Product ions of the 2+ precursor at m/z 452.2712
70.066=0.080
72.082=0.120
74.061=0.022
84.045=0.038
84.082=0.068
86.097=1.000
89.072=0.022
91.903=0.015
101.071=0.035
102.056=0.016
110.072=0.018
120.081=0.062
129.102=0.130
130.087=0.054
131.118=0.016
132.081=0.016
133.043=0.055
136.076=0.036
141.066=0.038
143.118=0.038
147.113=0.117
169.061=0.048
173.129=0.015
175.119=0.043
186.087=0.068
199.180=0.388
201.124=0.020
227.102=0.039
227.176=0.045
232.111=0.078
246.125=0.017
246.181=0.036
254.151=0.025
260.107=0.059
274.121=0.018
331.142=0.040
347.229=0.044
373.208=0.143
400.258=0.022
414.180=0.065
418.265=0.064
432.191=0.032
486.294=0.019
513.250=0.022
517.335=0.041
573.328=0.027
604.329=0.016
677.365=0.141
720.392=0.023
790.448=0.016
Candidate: LIC(cam)VATVK - almost certain, 99%
Formula: C40H74N10O11S; Calculated monoisotopic mass: 902.5259 Da; Mass error: +2.1 ppm; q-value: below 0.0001; Precursor neutral mass: 902.528 Da; Order not shown by the fragments: none
Peak assignments: imm. V = 72.082, imm. T = 74.061, imm. K-NH3 = 84.082, imm. L/I = 86.097, y1-H2O = 129.102, y1-NH3 = 130.087, imm. C(cam) = 133.043, y1 = 147.113, a2 = 199.180, y4-NH3 2+ = 201.124, b2 = 227.176, int C(cam)V-CO = 232.111, int IC(cam)-CO = 246.125, y2 = 246.181, int C(cam)V = 260.107, int IC(cam) = 274.121, int C(cam)VA = 331.142, y3 = 347.229, y4-H2O = 400.258, y4 = 418.265, int C(cam)VAT = 432.191, y5 = 517.335, y6 = 677.365, y7 = 790.448

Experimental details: Source organism: Homo sapiens. Sample details: strain: HEK293T; material: cells; treatment: paclitaxel (mitotic arrest); time: mitosis; medium: DMEM with 10% fetal bovine serum; extract: anti-FLAG immunoprecipitation, in-gel digest. The sample was digested using trypsin. Instrument = Q Exactive HF; fragmentation = HCD.